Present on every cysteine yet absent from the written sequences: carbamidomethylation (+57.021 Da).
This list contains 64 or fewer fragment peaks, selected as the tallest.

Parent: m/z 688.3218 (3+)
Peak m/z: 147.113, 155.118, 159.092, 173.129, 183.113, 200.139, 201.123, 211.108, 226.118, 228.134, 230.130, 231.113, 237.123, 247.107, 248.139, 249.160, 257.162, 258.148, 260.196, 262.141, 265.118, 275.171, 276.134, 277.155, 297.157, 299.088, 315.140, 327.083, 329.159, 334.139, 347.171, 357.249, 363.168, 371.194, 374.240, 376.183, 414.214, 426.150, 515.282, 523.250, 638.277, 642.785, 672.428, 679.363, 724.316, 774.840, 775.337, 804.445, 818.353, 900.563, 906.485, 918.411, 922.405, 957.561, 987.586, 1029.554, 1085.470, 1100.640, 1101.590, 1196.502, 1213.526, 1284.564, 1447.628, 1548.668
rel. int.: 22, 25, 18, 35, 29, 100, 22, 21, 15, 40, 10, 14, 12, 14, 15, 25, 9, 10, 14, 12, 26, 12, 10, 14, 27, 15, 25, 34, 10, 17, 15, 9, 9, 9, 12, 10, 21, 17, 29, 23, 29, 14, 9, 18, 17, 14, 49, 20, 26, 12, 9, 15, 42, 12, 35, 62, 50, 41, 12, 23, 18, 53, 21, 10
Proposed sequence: NLSLSTYAQYFHDFNDK
Probability correct: 0.99
PTMs: none | Chemical formula: C94H131N23O30 | Calculated mass: 2061.9432 Da | Precursor mass error: +0.2 ppm | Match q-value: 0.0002 | Measured neutral mass: 2061.944 Da | Residues the ladder does not order: N1-L2, S3-L4
Fragment annotation: 200.139: a2; 1284.564: y10; 1085.470: y8; 775.337: y6; 922.405: y7; 228.134: b2; 173.129: internal LS-CO; 183.113: internal LS-H2O; 638.277: y5; 515.282: b5; 297.157: b3-H2O; 265.118: internal TY; 818.353: y13++; 1196.502: y9-NH3; 523.250: y4; 201.123: internal LS; 147.113: y1; 1447.628: y11; 211.108: b2-NH3; 1213.526: y9; 724.316: y11++; 918.411: y15++; 247.107: internal TY-H2O; 642.785: y10++; 774.840: y12++; 237.123: internal TY-CO; 262.141: y2; 376.183: y3; 1548.668: y12; 363.168: internal YAQ

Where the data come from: The sample was taken from Segatella baroniae B14. The sample: strain: B14; material: cells; medium: M2-B. The digesting enzyme was trypsin. Instrument used: Q Exactive HF. Fragmentation used: HCD.